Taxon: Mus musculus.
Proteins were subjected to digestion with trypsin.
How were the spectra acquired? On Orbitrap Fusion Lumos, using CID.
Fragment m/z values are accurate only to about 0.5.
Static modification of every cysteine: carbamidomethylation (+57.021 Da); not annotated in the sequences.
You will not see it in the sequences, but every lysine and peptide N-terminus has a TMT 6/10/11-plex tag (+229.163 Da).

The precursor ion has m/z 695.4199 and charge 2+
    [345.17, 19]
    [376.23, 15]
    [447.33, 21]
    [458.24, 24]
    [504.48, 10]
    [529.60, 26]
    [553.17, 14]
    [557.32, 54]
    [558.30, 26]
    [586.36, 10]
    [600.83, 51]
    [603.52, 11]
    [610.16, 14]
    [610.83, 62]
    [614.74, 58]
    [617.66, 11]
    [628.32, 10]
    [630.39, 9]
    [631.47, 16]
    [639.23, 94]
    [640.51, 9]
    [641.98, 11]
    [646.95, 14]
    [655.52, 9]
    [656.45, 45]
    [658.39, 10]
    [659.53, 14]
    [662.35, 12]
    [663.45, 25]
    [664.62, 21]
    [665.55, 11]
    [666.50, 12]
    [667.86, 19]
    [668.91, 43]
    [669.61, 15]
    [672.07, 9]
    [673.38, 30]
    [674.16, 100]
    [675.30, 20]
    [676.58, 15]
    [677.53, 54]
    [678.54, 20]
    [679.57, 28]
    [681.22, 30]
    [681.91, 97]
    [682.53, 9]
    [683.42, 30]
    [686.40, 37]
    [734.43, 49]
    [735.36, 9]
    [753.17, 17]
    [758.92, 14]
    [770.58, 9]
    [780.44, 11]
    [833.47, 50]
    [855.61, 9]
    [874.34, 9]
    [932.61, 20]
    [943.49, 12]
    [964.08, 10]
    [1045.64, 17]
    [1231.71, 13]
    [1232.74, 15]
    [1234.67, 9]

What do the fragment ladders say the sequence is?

Precursor m/z = 695.4199, charge = 2+, neutral mass = 1388.825 Da.

y series from the C-terminal end, starting value H2O + H+ (19.018):
y1 376.23: +357.21 = K(+229.16)
y2 447.33: +71.10 = A
y4 677.53: +230.20 = perhaps D + D, or E + T, or M + V (order unknown)
y5 734.43: +56.90 = G
y6 833.47: +99.04 = V
y7 932.61: +99.14 = V
y8 1045.64: +113.03 = L/I
Interval from the last y ion to the full peptide (MH+): 344.19 = D with the terminal +229.16

Reading from the N-terminal end, the b series starts at a proton (1.007):
b1 345.17: +344.16 = D with the terminal +229.16
b2 458.24: +113.07 = L/I
b3 557.32: +99.08 = V
b4 656.45: +99.13 = V
b(n) 943.49: +287.04 = perhaps M + R, or T + W (order unknown)
The whole peptide (MH+ - H2O) lies 428.33 above the last b ion, matching perhaps A + K(+229.16) (order unknown)

These singly charged ions give only part of the sequence: DLVVG(230.20 Da)AK. Any L could be I.

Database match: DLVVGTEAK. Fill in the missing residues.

- TE: calculated 230.090, observed 230.20
Peptide mass: 1388.828 Da (calculated).

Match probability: 99%
Peak annotations: b3 = 557.32 | y4 = 677.53 | y6 = 833.47 | y5 = 734.43 | b4 = 656.45 | prec-H2O 2+ = 686.40 | b2 = 458.24 | y2 = 447.33 | y4 M+1 = 678.54 | y7 = 932.61 | b1 = 345.17 | y8 = 1045.64 | y1 = 376.23 | b7 = 943.49 | y5 M+1 = 735.36